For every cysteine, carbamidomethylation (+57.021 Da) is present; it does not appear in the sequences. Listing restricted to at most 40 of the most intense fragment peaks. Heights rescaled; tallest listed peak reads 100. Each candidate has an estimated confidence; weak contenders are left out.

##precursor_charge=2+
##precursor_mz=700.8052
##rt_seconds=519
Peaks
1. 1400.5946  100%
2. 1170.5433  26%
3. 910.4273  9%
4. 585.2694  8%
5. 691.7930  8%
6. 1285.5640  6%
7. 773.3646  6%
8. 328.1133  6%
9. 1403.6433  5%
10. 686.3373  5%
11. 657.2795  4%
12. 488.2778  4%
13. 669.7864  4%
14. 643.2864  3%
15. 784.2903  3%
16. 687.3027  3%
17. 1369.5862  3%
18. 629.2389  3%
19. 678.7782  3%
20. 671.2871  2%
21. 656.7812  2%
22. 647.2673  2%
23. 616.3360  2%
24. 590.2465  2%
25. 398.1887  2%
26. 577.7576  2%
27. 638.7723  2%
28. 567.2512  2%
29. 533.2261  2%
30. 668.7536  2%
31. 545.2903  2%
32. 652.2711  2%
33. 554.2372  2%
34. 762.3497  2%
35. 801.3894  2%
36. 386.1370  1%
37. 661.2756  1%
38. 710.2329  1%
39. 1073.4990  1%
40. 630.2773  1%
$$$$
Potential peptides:
- DDPYHSSPHW(kyn)R [probable, 85%]
Chemical formula: C61H81N19O20 | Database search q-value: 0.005 | Protein: Hyalurononglucosaminidase (Amuc_0052, B2ULA9) | Protein positions: 165-175 | Residues the ladder does not order: S7-R11
Labelled peaks:
* 328.1133 = b3
* 643.2864 = y10^2
* 686.3373 = y5
* 691.7930 = precursor-H2O^2
* 773.3646 = y6
* 784.2903 = b7-H2O
* 910.4273 = y7
* 1073.4990 = y8
* 1170.5433 = y9
* 1285.5640 = y10
* 1400.5946 = precursor

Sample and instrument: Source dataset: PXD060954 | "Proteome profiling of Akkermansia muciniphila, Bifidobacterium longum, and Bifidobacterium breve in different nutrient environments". Sample origin: Akkermansia muciniphila ATCC BAA-835. Sample conditions: strain: ATCC BAA-835; treatment: monoculture; medium: BHI base medium; material: cell pellet; time: 24 h. enzyme=trypsin. Data acquired on timsTOF Pro.